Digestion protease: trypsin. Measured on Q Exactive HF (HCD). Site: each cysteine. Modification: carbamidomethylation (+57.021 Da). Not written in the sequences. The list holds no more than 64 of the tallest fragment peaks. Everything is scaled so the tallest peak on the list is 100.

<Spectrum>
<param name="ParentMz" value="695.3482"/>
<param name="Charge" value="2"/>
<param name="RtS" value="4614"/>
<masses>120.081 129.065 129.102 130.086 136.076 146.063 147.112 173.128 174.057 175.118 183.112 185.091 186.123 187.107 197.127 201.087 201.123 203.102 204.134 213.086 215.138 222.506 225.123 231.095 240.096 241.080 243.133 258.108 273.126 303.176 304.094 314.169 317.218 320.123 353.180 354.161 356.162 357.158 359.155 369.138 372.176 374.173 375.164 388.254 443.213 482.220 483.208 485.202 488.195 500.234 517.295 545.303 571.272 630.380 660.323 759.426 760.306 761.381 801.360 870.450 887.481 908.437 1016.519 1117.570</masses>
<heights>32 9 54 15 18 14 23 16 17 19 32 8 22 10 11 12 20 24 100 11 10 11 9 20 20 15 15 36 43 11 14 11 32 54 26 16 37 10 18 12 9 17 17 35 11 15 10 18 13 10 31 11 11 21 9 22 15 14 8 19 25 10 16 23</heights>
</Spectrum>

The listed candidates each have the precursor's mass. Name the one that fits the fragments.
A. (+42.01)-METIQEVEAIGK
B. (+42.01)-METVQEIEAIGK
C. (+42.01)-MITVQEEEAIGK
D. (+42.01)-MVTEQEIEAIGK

Candidate D.

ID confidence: near certain, 99%
Fragment annotation: 129.102 [y1-H2O], 130.086 [y1-NH3], 146.063 [a1], 147.112 [y1], 173.128 [int. VT-CO], 174.057 [b1], 183.112 [int. VT-H2O], 186.123 [y2-H2O], 187.107 [y2-NH3], 201.087 [int. EA], 201.123 [int. VT], 203.102 [int. TE-CO], 204.134 [y2], 213.086 [int. TE-H2O], 215.138 [int. EI-CO], 225.123 [int. EI-H2O], 231.095 [int. TE], 240.096 [int. EQ-H2O], 243.133 [int. EI], 258.108 [int. EQ], 273.126 [b2], 314.169 [int. IEA], 317.218 [y3], 356.162 [b3-H2O], 359.155 [int. TEQ], 372.176 [int. EIE], 374.173 [b3], 388.254 [y4], 443.213 [int. EIEA], 485.202 [b4-H2O], 488.195 [int. TEQE], 500.234 [int. EQEI], 517.295 [y5], 630.380 [y6], 759.426 [y7], 870.450 [y8-NH3], 887.481 [y8], 1016.519 [y9], 1117.570 [y10]